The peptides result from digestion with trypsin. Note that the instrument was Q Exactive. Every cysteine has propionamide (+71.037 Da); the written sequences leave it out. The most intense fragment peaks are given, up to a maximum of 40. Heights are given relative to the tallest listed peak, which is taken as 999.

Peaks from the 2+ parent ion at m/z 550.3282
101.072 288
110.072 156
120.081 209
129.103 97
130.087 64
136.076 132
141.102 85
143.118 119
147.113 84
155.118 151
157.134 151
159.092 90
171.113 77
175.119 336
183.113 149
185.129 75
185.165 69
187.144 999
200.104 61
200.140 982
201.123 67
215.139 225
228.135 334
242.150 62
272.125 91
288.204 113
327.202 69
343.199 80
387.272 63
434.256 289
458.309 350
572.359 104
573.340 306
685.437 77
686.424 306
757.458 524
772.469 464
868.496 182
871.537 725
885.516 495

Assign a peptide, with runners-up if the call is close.
TLQALDAVIR
Confidence in the match: very strong

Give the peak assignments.
a2 (187.144); y7 (757.458); y8 (885.516); y4 (458.309); y1 (175.119); y5 (573.340); y6 (686.424); y8-H2O^2+ (434.256); imm(Q) (101.072); b2 (215.139); y8-NH3 (868.496); internal AL-CO (157.134); internal AV-CO (143.118); y2 (288.204); b3 (343.199); internal AV (171.113); internal AL (185.129); y3 (387.272); internal LQ (242.150); internal QA (200.104)

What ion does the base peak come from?
The ion a2 accounts for m/z 187.144: the first 2 residues (TL), charge 1+, minus CO.